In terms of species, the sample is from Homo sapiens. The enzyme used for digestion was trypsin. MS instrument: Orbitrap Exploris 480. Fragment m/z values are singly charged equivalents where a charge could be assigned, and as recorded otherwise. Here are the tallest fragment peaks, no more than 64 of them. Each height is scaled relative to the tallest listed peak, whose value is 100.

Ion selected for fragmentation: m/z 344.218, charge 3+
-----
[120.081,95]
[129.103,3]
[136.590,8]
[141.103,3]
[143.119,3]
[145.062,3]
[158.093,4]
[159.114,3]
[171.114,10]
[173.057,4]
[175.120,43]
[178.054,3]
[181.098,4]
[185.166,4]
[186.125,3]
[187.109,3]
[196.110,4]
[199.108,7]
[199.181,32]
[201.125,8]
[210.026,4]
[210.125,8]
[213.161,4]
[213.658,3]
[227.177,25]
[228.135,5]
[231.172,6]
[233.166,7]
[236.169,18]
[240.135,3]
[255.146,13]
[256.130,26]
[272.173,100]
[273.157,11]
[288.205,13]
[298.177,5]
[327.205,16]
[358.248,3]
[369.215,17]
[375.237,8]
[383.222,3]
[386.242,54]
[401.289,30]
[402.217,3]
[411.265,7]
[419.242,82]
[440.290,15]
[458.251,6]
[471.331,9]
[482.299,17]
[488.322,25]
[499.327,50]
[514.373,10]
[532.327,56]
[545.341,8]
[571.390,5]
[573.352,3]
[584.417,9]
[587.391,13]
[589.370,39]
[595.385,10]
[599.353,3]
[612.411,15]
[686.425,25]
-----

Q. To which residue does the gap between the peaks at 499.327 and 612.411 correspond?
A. Subtraction gives 113.084, which matches the residue mass of leucine or isoleucine (L/I) (113.084).

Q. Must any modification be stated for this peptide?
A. Affirmative: carbamidomethylation on the N-terminus.

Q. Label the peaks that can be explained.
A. F immonium = 120.081, y2(2+) = 136.590, b1 = 145.062, y1-NH3 = 158.093, y1 = 175.120, internal LI-CO = 199.181, y3(2+) = 210.125, internal LI = 227.177, b2-H2O = 255.146, b2-NH3 = 256.130, y2 = 272.173, b2 = 273.157, a3 = 358.248, b3-NH3 = 369.215, b3 = 386.242, y3-NH3 = 402.217, y3 = 419.242, a4 = 471.331, b4-NH3 = 482.299, b4 = 499.327, y4 = 532.327, a5 = 584.417, b5-NH3 = 595.385, b5 = 612.411

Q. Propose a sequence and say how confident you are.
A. (cam)-SKLILFPR - probable

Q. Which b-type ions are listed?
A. b1, b2, b3, b4 and b5.